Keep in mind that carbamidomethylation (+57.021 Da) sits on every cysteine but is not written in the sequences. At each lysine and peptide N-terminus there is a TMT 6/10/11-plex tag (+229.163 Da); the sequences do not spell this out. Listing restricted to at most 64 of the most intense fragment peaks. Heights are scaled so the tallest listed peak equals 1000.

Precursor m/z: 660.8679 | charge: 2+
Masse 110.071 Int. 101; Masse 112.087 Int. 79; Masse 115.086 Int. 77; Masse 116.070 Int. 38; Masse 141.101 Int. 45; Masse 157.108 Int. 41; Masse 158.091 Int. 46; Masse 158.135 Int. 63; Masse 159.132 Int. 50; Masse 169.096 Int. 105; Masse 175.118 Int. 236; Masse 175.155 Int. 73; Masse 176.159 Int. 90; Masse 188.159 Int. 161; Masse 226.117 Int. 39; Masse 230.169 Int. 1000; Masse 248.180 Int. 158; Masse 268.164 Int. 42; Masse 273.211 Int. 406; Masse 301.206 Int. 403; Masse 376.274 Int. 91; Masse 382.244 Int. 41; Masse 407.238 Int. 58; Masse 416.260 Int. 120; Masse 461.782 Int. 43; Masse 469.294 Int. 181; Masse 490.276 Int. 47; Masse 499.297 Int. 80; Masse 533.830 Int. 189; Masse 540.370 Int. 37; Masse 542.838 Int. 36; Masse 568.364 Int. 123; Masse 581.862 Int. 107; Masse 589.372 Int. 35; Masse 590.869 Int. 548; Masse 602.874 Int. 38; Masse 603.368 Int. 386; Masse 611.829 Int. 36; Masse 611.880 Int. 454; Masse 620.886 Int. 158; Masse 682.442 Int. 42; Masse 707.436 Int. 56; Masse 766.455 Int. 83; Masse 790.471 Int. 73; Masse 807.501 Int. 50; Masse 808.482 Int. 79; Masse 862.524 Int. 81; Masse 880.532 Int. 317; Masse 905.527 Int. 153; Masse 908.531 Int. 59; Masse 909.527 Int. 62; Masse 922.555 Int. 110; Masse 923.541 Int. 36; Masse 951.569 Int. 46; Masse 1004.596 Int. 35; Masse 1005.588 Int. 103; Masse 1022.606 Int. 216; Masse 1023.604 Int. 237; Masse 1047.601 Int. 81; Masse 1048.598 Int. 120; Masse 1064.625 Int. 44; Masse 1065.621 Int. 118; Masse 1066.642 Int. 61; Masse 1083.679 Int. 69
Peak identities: y1 +R at 175.118, y3 +LQ at 416.260, b1 +A at 301.206, b3 +PA at 469.294, b4 +V at 568.364, y1-H2O at 157.108, y1-NH3 at 158.091, y4-H3PO4 at 499.297, y8-H3PO4 at 922.555, y8-H3PO4²⁺ at 461.782, b5-NH3 at 707.436, b6-H3PO4 at 807.501, a1 at 273.211, a4 at 540.370, p-H3PO4²⁺ at 611.880, PAV internal at 268.164, imm R-NH3 at 112.087, tag ion at 230.169
Interpretation: APAVRT[Phospho]LQR [very likely, 90%]
PTMs: phosphorylation on T6 | Chemical formula: C51[13C]4H99N17[15N]O17P | Monoisotopic mass: 1319.7278 Da | Error: -4.9 ppm | Explained intensity: 42% | Neutral mass: 1319.721 Da

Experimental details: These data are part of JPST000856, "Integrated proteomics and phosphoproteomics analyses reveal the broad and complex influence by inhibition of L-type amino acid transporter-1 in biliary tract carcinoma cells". Sample species: Homo sapiens. Cells treated with JPH203 for 1 day; proteins digested, TMT-labelled, phosphopeptides enriched by immobilized metal affinity chromatography (IMAC) or whole proteome analysed; fractionated; LC-MS/MS on Q Exactive with MS2-based TMT quantitation. Recorded for this sample: strain: KKU-213; material: biliary tract cancer cells; extract: IMAC phosphopeptide enrichment. Protease used: trypsin. Acquisition was done on Q Exactive.